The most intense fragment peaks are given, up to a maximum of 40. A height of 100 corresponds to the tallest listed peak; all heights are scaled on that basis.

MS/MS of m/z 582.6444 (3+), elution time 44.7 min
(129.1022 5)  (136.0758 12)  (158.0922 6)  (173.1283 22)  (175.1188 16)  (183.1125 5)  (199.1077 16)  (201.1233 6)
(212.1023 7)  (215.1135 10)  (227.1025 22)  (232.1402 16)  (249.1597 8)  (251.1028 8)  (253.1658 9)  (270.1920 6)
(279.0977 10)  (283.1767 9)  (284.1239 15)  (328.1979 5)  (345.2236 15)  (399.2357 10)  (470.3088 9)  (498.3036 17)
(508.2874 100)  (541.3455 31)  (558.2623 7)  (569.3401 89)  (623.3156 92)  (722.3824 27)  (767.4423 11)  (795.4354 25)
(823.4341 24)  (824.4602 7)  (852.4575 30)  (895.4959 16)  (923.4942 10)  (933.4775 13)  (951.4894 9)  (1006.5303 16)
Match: LREVAPEGATVDYIGR
Posterior probability: 99%
Other possibilities: nothing close
Calculated mass: 1744.9108 Da; Share of listed intensity explained: 95%; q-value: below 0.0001; Protein match: 2-oxoglutarate dehydrogenase E1 component (sucA, A0A0B6AC52); Residues: 900-915; Organism: Priestia megaterium; Order not fixed by the main ion series: L1-R2, P6-E7
Assignments: 136.0758 Imm-Y | 158.0922 y1-NH3 | 173.1283 internal-TV-CO | 175.1188 y1 | 183.1125 internal-TV-H2O | 199.1077 internal-PE-CO | 201.1233 internal-TV | 215.1135 y2-NH3 | 227.1025 internal-PE | 232.1402 y2 | 251.1028 internal-DY-CO | 253.1658 b2-NH3 | 270.1920 b2 | 279.0977 internal-DY | 284.1239 internal-PEG | 328.1979 y3-NH3 | 345.2236 y3 | 399.2357 b3 | 470.3088 a4 | 498.3036 b4 | 508.2874 y4 | 541.3455 a5 | 569.3401 b5 | 623.3156 y5 | 722.3824 y6 | 767.4423 a7 | 795.4354 b7 | 823.4341 y7 | 824.4602 a8 | 852.4575 b8 | 895.4959 a9 | 923.4942 b9 | 933.4775 y9-H2O | 951.4894 y9 | 1006.5303 b10-H2O

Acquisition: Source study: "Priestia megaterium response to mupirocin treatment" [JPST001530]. This one is from Priestia megaterium NBRC 15308 = ATCC 14581. Sample conditions: strain: NBRC 15308 (ATCC 14581). The digestion used trypsin. Spectra were acquired on Q Exactive.